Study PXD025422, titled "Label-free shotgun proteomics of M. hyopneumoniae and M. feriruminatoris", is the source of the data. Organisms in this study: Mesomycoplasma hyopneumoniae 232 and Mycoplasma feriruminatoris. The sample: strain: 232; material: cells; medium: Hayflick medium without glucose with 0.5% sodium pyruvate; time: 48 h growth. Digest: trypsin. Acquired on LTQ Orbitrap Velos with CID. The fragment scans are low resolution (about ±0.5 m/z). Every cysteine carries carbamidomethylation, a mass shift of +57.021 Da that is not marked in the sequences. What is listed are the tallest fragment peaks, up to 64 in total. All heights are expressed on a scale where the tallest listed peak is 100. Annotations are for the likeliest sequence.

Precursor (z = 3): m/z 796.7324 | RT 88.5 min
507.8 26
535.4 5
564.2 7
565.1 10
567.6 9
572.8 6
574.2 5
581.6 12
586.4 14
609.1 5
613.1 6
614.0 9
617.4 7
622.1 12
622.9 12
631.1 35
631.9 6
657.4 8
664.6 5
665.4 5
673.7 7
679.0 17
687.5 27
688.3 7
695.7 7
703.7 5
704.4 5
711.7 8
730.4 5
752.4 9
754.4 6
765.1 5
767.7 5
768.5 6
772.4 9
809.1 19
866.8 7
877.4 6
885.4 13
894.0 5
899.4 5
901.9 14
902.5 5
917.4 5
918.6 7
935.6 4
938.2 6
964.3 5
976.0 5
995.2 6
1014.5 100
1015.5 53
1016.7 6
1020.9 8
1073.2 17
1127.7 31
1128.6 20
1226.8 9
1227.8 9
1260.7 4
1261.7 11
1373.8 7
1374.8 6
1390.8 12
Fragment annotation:
m/z 586.4: y6
m/z 657.4: y7
m/z 772.4: y8
m/z 885.4: y9
m/z 1127.7: y11
m/z 664.6: y13 2+
m/z 964.3: y18 2+
m/z 704.4: b6
m/z 1261.7: b11
m/z 631.1: b11 2+
m/z 1390.8: b12
m/z 752.4: b13 2+
m/z 809.1: b14 2+
m/z 901.9: b16 2+
m/z 1073.2: b20 2+
m/z 754.4: y8-H2O
m/z 1020.9: b19-H2O 2+
m/z 1128.6: y11 iso1
Best hit: QGIYEINENSLEILDAPSASPK
ID confidence: highly likely
Competing matches: n/a
Mods: none | Chemical formula: C104H166N26O38 | Theoretical neutral mass: 2387.1856 Da | Error: -4.3 ppm | Bonds covered: 10 of 21 | Order taken from the database: Q1-Y4, E5-I6, N7-N9, S10-L11, P17-S20, P21-K22